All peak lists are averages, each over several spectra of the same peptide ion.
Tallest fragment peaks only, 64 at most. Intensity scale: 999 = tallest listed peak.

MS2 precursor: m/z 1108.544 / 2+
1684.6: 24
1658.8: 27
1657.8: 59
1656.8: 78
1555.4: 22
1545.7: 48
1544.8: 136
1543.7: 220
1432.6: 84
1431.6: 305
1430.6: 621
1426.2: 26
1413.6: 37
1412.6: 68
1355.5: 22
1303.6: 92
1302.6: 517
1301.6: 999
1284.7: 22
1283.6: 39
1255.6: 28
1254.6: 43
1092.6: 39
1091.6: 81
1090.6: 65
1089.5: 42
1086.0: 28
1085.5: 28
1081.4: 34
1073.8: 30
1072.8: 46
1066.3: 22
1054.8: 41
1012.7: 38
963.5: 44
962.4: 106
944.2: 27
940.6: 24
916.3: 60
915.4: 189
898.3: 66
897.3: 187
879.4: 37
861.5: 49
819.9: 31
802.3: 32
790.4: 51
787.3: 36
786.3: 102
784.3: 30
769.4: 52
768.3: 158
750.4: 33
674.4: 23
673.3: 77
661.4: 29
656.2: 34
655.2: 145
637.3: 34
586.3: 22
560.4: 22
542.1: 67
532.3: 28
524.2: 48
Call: SLETEIIEPLETAEEDLER
Match confidence: 99%
Modifications: none; Formula: C94H154N22O39; Calculated monoisotopic mass: 2215.0744 Da; Explained intensity: 76%; Bond coverage: 8 of 18; Organism: Rattus norvegicus
Fragment ions: 661.4: y5+; 790.4: y6+; 861.5: y7+; 962.4: y8+; 1091.6: y9+; 1301.6: y11+; 1430.6: y12+; 1543.7: y13+; 673.3: b6+; 786.3: b7+; 915.4: b8+; 1254.6: b11+; 1283.6: y11-H2O+; 1412.6: y12-H2O+; 655.2: b6-H2O+; 768.3: b7-H2O+; 897.3: b8-H2O+; 656.2: b6-H2O+ iso1; 674.4: b6+ iso1; 787.3: b7+ iso1; 898.3: b8-H2O+ iso1; 916.3: b8+ iso1; 963.5: y8+ iso1; 1092.6: y9+ iso1; 1255.6: b11+ iso1; 1284.7: y11-H2O+ iso1; 1302.6: y11+ iso1; 1431.6: y12+ iso1; 1544.8: y13+ iso1

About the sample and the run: The origin of the sample is Rattus norvegicus. Precursors were fragmented using CID. The fragment scans are low resolution (about ±0.5 m/z).